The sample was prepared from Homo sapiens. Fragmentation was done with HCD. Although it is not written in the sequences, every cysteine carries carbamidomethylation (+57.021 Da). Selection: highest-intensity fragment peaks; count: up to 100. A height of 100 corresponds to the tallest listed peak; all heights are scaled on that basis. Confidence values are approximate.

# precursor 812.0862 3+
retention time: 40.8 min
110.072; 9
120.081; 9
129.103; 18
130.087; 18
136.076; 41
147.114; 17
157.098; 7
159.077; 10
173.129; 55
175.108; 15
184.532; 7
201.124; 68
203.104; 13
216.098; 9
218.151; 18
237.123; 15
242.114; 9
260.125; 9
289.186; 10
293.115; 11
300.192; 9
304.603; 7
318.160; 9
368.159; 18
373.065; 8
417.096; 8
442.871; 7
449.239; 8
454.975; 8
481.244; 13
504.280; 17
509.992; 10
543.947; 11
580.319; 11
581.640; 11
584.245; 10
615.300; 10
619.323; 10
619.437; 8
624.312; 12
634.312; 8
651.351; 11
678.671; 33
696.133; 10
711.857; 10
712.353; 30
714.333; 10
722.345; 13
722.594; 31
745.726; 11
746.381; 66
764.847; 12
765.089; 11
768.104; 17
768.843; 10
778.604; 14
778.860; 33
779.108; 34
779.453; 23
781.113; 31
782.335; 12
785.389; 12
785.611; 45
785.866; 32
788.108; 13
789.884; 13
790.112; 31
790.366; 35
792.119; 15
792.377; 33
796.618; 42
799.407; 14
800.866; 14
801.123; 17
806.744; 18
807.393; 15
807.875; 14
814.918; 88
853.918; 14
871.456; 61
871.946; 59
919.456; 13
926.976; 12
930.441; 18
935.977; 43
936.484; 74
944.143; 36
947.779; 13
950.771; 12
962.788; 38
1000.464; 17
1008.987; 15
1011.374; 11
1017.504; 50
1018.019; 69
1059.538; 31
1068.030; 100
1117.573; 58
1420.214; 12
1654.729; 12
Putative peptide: SLVTYELHSRPEQDKFSQAAK [high, 99%]
PTMs: none | Chemical formula: C107H168N30O35 | Error: +3.3 ppm | Explained intensity: 41% | Bond coverage: 13 of 20 | Protein: Dynactin subunit 2 (DCTN2, Q13561) | Position in protein: 203-223 | Organism: Homo sapiens | Precursor neutral mass: 2433.237 Da | Residues whose order the peaks leave open: S1-L2, S9-D14, S17-Q18
Identified fragments:
ion	m/z
immonium H	110.072
immonium F	120.081
y1-18	129.103
y1-17	130.087
immonium Y	136.076
y1	147.114
a2	173.129
b2	201.124
y2	218.151
y3	289.186
b3	300.192
y5	504.280
y6-17	634.312
y6	651.351
y13^2+	746.381
y7	779.453
y14^2+	814.918
y15^2+	871.456
y16-18^2+	926.976
y16^2+	935.977
y16^2+ M+1	936.484
y17-17^2+	1008.987
y17^2+	1017.504
y18^2+	1068.030
y19^2+	1117.573